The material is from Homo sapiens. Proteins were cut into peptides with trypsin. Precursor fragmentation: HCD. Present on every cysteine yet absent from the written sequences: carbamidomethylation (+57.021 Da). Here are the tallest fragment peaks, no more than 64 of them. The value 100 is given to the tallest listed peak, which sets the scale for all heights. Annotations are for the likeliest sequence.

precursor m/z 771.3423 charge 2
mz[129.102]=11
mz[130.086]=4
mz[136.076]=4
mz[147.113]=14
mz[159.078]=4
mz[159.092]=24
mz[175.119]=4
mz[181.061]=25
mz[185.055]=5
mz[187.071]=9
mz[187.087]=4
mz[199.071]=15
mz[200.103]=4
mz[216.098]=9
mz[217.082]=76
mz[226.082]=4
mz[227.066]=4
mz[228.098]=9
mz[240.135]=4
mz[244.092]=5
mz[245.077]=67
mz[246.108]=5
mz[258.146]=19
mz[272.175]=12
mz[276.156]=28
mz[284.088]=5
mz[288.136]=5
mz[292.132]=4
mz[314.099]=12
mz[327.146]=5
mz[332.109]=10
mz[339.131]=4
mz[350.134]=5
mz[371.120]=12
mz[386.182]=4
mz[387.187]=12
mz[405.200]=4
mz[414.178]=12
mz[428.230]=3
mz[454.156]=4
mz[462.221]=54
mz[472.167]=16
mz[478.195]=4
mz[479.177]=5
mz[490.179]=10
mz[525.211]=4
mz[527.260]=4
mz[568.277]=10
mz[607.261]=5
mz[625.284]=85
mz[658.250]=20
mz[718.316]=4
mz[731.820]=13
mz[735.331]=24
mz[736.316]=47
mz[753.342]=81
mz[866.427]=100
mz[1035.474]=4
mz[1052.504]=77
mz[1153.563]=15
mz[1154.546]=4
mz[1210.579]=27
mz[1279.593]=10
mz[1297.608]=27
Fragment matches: 147.113 y1; 276.156 y2; 405.200 y3; 462.221 y4; 625.284 y5; 753.342 y6; 866.427 y7; 1052.504 y8; 1153.563 y9; 1210.579 y10; 1297.608 y11; 245.077 b2; 332.109 b3; 490.179 b5; 129.102 y1-H2O; 130.086 y1-NH3; 258.146 y2-H2O; 387.187 y3-H2O; 735.331 y6-H2O; 736.316 y6-NH3; 1035.474 y8-NH3; 568.277 y9-H2O 2+; 1279.593 y11-H2O; 227.066 b2-H2O; 314.099 b3-H2O; 371.120 b4-H2O; 472.167 b5-H2O; 658.250 b6-H2O; 217.082 a2; 159.078 GT internal; 187.071 GE internal; 228.098 SGT-H2O internal; 246.108 SGT internal; 288.136 TW internal; 292.132 QY internal; 350.134 YGE internal; 428.230 WIQ internal; 478.195 QYGE internal; 479.177 YGEE internal; 136.076 immonium Y; 159.092 immonium W
Candidate: N[Deamidated]ESGTWIQYGEEK
How sure: confident
Mods: deamidation on N1 | Molecular formula: C67H96N16O26 | Source protein: Zinc finger CCCH-type antiviral protein 1 (ZC3HAV1, Q7Z2W4) | Position in protein: 613-625 | Species: Homo sapiens | Neutral mass: 1540.670 Da | Stretches of unproven order: N1-E2